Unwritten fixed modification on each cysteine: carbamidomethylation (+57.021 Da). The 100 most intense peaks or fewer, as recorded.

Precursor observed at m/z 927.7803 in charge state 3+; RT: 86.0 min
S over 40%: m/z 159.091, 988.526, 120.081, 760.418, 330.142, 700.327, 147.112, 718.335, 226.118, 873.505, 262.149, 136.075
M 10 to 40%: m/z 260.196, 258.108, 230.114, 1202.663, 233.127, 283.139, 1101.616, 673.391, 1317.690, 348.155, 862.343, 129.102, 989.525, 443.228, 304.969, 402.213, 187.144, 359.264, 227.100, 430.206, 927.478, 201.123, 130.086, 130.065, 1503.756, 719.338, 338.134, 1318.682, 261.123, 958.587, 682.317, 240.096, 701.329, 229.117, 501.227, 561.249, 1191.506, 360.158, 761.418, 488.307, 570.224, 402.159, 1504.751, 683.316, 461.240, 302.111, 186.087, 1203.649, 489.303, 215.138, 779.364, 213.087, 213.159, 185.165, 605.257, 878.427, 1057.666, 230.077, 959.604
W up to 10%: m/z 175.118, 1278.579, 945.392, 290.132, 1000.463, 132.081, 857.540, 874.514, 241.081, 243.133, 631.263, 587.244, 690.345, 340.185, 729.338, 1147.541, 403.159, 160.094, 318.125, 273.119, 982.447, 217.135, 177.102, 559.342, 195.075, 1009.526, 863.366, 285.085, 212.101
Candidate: QEPYSLPQGFMWDTLDLSNAEVLK
How sure: 0.99
Other contenders: -
Formula: C126H189N29O40S | Calculated mass: 2780.3367 Da | Mass error: -6.3 ppm | Explained intensity: 74% | Backbone bonds with an ion: 18 of 23 | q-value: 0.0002 | Species: Mus musculus | Precursor neutral mass: 2780.319 Da | Residues whose order the peaks leave open: Q1-E2, P3-S5, P7-G9
Fragment matches: 159.091: Imm-W, 988.526: y9, 120.081: Imm-F, 760.418: y7, 330.142: internal-PYS-18, 700.327: b6-18, 147.112: y1, 718.335: b6, 226.118: internal-PQ, 873.505: y8, 136.075: Imm-Y, 260.196: y2, 258.108: b2, 230.114: a2, 1202.663: y11, 233.127: internal-PY-28, 283.139: internal-PQG, 1101.616: y10, 673.391: y6, 1317.690: y12, 348.155: internal-PYS, 129.102: y1-18, 989.525: y9+i, 187.144: internal-TL-28, 359.264: y3, 227.100: internal-EP, 430.206: internal-PQGF, 201.123: internal-SL, 130.086: y1-17, 1503.756: y13, 719.338: b6+i, 338.134: b3-17, 261.123: internal-PY, 240.096: b2-18, 701.329: b6-18+i, 229.117: internal-LD, 561.249: internal-PQGFM, 761.418: y7+i, 488.307: y4, 402.159: internal-SNAE, 1504.751: y13+i, 461.240: internal-PYSL, 302.111: internal-WD, 186.087: internal-QG, 215.138: internal-TL, 213.159: internal-VL, 185.165: internal-VL-28, 605.257: b5, 1278.579: b11, 290.132: internal-MW-28, 1000.463: b9, 874.514: y8+i, 241.081: b2-17, 587.244: b5-18, 690.345: a6, 1147.541: b10, 403.159: internal-WDT, 160.094: Imm-W+i, 318.125: internal-MW, 273.119: internal-SNA, 982.447: b9-18, 559.342: y5

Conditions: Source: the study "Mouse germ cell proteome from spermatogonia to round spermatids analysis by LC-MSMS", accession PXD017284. The biological source of the sample is Mus musculus. Sample details: material: male germ cells; fraction: fraction 3. Protease: trypsin. Spectra were recorded on Q Exactive HF using HCD fragmentation.